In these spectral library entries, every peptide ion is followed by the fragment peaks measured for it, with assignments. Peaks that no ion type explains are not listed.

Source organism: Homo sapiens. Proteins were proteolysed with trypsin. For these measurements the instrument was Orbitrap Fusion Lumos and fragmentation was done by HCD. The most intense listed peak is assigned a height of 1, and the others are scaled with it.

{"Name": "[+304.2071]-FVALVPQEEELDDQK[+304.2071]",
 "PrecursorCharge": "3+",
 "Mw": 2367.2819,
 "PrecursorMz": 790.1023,
 "mz_array": [198.1235, 226.1184, 305.2143, 355.1611, 451.3202, 452.2831, 484.2036, 551.3514, 562.3522, 579.3787, 613.2459, 622.3885, 694.4055, 707.4778, 735.4723, 767.8808, 806.5458, 809.4320, 834.5403, 922.5154, 1051.5566, 1180.5990, 1309.6411, 1534.7513],
 "intensity_array": [0.04, 0.27, 0.06, 0.26, 0.33, 0.12, 0.19, 0.16, 0.10, 0.21, 0.17, 0.51, 0.20, 0.05, 0.89, 0.08, 0.06, 0.34, 1.00, 0.16, 0.08, 0.06, 0.08, 0.08],
 "ann": ["int. PQ-CO", "int. PQ", "cleaved tag", "int. PQE", "y1+", "b1+", "int. PQEE", "b2+", "y2-NH3+", "y2+", "int. PQEEE", "b3+", "y3+", "a4+", "b4+", "y10++", "a5+", "y4+", "b5+", "y5+", "y6+", "y7+", "y8+", "y10+"]}
Est. probability: 99%

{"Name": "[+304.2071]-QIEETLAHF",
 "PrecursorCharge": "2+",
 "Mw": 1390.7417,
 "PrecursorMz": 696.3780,
 "mz_array": [110.0713, 120.0809, 181.1081, 209.1031, 285.1343, 303.1449, 305.2141, 374.1821, 405.2782, 433.2731, 487.2665, 518.3627, 546.3573, 588.3140, 613.8389, 675.3997, 687.3730, 776.4474, 804.4420, 877.4940, 887.4794, 905.4897, 990.5786, 1000.5628, 1018.5730, 1061.6147, 1071.5992, 1089.6096],
 "intensity_array": [1.00, 0.06, 0.08, 0.21, 0.20, 0.88, 0.07, 0.17, 0.04, 0.31, 0.05, 0.03, 0.28, 0.05, 0.05, 0.31, 0.03, 0.07, 0.47, 0.07, 0.35, 0.81, 0.12, 0.21, 0.55, 0.04, 0.05, 0.90],
 "ann": ["immonium H", "immonium F", "int. AH-CO", "int. AH", "y2-H2O+", "y2+", "cleaved tag", "y3+", "a1+", "b1+", "y4+", "a2+", "b2+", "y5+", "b8++", "b3+", "p-H2O++", "a4+", "b4+", "a5+", "b5-H2O+", "b5+", "a6+", "b6-H2O+", "b6+", "a7+", "b7-H2O+", "b7+"]}
Est. probability: 99%